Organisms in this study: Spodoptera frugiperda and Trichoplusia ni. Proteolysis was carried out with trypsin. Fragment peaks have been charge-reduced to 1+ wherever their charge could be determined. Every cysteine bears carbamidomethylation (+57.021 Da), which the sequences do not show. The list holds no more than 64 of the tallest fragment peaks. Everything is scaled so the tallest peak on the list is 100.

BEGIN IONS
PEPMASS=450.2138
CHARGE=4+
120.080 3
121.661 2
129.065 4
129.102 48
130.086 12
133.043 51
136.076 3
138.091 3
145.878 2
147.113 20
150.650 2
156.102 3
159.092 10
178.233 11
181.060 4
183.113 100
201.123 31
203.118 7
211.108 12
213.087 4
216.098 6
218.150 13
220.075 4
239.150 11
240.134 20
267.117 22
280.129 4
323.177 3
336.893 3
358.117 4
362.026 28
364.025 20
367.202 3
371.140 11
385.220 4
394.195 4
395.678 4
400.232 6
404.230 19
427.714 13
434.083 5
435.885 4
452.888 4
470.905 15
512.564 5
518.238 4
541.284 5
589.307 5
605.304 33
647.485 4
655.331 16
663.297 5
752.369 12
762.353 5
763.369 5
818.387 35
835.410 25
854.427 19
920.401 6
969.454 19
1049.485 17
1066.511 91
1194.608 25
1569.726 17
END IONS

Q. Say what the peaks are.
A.
- y1 +K, 147.113
- y2 +A, 218.150
- y3 +W, 404.230
- y4 +H, 541.284
- y5 +N, 655.331
- y7 +AQ, 854.427
- y7^2, 427.714
- y8 +D, 969.454
- y9 +P, 1066.511
- y10 +K, 1194.608
- y13 +CSQ, 1569.726
- y1-H2O, 129.102
- y1-NH3, 130.086
- y9-NH3, 1049.485
- b2-H2O, 211.108
- b3-H2O, 371.140
- a2, 201.123
- immonium C(cam), 133.043
- immonium W, 159.092

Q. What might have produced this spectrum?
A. EVCSQKPDAQNHWAK
Est. probability: 0.99

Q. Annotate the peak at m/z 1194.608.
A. The peak at m/z 1194.608 is the ion y10, which here means the last 10 residues (KPDAQNHWAK), charge 1+.

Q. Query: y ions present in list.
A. y1, y2, y3, y4, y5, y7, y8, y9, y10 and y13.

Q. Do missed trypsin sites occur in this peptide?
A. The peptide contains none.

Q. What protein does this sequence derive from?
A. Cytochrome b-c1 complex subunit 6 (LOC113502981, A0A7E5WIM5, Trichoplusia ni), residues 29 to 43.